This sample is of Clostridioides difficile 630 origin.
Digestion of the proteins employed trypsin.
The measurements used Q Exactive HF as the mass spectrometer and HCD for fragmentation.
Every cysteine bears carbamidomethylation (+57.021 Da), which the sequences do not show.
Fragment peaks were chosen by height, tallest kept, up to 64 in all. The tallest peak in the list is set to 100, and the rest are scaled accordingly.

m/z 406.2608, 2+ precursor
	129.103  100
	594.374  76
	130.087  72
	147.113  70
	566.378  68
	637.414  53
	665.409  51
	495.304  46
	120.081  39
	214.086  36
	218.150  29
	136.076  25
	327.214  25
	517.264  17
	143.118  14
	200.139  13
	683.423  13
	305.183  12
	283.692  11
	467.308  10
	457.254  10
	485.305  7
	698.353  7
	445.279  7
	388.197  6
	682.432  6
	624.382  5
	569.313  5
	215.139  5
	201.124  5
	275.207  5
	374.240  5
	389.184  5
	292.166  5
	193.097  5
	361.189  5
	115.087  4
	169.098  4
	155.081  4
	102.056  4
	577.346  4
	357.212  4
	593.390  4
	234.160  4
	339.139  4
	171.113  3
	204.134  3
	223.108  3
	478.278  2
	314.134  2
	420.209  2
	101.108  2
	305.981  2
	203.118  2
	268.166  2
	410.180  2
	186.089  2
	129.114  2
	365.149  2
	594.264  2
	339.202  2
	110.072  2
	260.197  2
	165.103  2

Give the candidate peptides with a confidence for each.
GLRPAVAK [0.98]

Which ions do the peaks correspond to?
imm(K) = 101.108, y1-H2O = 129.103, imm(R) = 129.114, y1-NH3 = 130.087, a2 = 143.118, y1 = 147.113, int(PA) = 169.098, b2 = 171.113, y2-H2O = 200.139, y2-NH3 = 201.124, y2 = 218.150, int(PAV) = 268.166, b3 = 327.214, int(PAVA) = 339.202, a5 = 467.308, b5-NH3 = 478.278, y5 = 485.305, b5 = 495.304, a6 = 566.378, b6-NH3 = 577.346, b6 = 594.374, y6-NH3 = 624.382, a7 = 637.414, b7 = 665.409

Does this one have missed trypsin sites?
None.

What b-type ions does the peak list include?
b2, b3, b5, b6 and b7.

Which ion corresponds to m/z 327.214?
The signal at m/z 327.214 corresponds to b3, namely the first 3 residues (GLR), charge 1+.

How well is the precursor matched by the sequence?
Calculation gives m/z 406.2611, hence an error of -0.6 ppm.